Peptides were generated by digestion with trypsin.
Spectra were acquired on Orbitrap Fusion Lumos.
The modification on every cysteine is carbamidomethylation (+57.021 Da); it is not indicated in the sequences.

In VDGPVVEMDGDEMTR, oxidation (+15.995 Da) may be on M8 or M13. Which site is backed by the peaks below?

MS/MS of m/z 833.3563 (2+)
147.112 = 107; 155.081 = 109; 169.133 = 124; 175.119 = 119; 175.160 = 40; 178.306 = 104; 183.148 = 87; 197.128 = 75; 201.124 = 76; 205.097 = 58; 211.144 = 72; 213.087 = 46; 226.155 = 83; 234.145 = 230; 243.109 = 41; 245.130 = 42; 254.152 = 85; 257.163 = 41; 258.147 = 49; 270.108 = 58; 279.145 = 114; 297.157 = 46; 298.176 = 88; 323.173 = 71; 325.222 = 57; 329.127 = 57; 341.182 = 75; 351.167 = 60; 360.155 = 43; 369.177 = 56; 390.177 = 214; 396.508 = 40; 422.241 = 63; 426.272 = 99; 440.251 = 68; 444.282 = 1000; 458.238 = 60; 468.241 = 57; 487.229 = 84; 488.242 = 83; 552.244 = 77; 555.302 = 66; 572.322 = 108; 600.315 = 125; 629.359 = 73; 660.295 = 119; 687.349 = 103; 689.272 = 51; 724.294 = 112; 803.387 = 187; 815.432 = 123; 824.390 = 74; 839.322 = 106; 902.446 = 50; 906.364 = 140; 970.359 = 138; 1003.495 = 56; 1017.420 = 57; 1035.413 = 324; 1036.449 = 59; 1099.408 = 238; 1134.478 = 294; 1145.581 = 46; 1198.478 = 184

Modification at M13 explains y(4)+ at 552.244, y(6)+ at 724.294 and y(7)+ at 839.322; modification at M8 does not. M13 bears the modification, and the peptide is VDGPVVEMDGDEM(ox)TR.

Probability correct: 0.99
Peak labels:
  1134.478 y(10)-CH4SO+
  1099.408 y(9)+
  1198.478 y(10)+
  906.364 y(8)-CH4SO+
  970.359 y(8)+
  175.119 y(1)+
  660.295 y(6)-CH4SO+
  724.294 y(6)+
  839.322 y(7)+
  552.244 y(4)+
  341.182 a(4)+
  440.251 a(5)+
  351.167 b(4)-H2O+
  468.241 b(5)+
  369.177 b(4)+